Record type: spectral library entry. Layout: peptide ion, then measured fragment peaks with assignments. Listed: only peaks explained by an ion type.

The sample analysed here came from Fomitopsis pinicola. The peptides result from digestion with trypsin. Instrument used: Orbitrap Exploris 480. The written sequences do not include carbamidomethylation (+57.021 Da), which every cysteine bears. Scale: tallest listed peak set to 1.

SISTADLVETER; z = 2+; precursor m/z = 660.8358
#1 173.1286 1.000 (a2)
#2 175.1195 0.119 (y1)
#3 201.1237 0.195 (b2)
#4 405.2151 0.060 (y3)
#5 534.2512 0.089 (y4)
#6 633.3168 0.136 (y5)
#7 746.4054 0.290 (y6)
#8 861.4323 0.245 (y7)
#9 932.4673 0.261 (y8)
#10 1033.5192 0.163 (y9)
#11 1120.5525 0.576 (y10)
Est. probability: 0.99